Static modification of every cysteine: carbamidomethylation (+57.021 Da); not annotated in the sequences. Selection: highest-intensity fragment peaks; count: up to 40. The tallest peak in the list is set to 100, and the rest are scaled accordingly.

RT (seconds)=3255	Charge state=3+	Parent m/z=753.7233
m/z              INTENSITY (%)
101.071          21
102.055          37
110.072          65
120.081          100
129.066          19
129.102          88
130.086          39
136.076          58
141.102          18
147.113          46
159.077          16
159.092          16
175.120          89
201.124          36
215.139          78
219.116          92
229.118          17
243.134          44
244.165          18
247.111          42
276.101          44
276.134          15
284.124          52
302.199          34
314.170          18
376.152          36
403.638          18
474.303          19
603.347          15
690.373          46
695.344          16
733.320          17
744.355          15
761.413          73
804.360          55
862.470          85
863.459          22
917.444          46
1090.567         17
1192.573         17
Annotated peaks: 102.055 is imm E | 175.120 is y1 | 219.116 is a2 | 247.111 is b2 | 284.124 is int PAD | 376.152 is b3 | 474.303 is y4 | 603.347 is y5 | 690.373 is y6 | 761.413 is y7 | 862.470 is y8 | 1090.567 is y10
Peptide: M[Oxidation]VETIKPADPADLTASETVVR
Conf.: 0.90
Modifications: oxidation on M1; Molecular formula: C96H163N25O35S; Theoretical neutral mass: 2258.1464 Da; Precursor error: +0.7 ppm; Matched intensity: 38%; Backbone bonds with an ion: 9 of 20; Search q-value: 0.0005; Protein's organism: Phaeodactylum tricornutum

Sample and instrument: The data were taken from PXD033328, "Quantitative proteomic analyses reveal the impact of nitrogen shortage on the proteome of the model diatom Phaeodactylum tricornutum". The sample was prepared from Phaeodactylum tricornutum. 20 µg protein stacked in NuPAGE gel, in-gel trypsin digestion, tip-based strong cation exchange into 4 fractions, C18 desalting; nanoLC (Reprosil C18, 140 min gradient) on Q Exactive HF, data-dependent MS/MS. Proteolysis: trypsin. Peptides were fragmented with HCD and the spectra were recorded on Q Exactive HF.